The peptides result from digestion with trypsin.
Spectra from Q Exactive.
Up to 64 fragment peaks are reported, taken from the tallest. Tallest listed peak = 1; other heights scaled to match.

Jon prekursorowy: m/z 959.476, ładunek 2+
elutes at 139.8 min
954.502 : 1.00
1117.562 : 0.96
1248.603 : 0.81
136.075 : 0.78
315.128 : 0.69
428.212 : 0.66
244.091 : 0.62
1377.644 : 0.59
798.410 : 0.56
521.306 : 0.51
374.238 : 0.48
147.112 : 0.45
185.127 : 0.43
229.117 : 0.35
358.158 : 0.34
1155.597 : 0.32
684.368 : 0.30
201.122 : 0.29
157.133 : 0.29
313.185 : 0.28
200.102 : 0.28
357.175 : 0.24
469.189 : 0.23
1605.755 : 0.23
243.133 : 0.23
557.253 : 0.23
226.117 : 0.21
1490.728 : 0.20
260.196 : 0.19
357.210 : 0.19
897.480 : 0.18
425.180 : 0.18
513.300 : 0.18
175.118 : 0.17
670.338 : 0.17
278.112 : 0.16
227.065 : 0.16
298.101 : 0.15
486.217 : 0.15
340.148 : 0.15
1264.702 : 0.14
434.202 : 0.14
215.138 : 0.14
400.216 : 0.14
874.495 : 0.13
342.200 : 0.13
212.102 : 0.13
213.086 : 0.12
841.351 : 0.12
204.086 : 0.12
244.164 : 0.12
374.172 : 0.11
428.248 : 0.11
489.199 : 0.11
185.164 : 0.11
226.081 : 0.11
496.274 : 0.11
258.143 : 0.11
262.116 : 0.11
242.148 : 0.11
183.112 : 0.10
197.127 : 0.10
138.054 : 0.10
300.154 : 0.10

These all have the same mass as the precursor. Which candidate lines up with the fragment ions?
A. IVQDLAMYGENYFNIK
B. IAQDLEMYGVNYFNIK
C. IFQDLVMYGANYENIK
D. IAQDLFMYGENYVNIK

Selected: B, IAQDLEMYGVNYFNIK. b and y ions that find a matching peak: 6 for A, 17 for B, 3 for C and 9 for D.

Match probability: 0.99
Fragment ions: imm Y at 136.075 | y1+ at 147.112 | a2+ at 157.133 | b2+ at 185.127 | internal-AQ at 200.102 | internal-DL-CO at 201.122 | internal-LE-CO at 215.138 | internal-DL at 229.117 | internal-LE at 243.133 | internal-QD at 244.091 | y2+ at 260.196 | internal-FN at 262.116 | internal-NY at 278.112 | b3+ at 313.185 | internal-AQD at 315.128 | internal-DLE-H2O at 340.148 | internal-QDL at 357.175 | y3-NH3+ at 357.210 | internal-DLE at 358.158 | internal-LEM at 374.172 | y3+ at 374.238 | a4+ at 400.216 | internal-NYF at 425.180 | b4+ at 428.212 | internal-YGVN at 434.202 | internal-QDLE at 486.217 | internal-DLEM at 489.199 | y4+ at 521.306 | b6+ at 670.338 | y5+ at 684.368 | y6+ at 798.410 | y7+ at 897.480 | y8+ at 954.502 | y9+ at 1117.562 | y10+ at 1248.603 | y11+ at 1377.644 | y12+ at 1490.728 | y13+ at 1605.755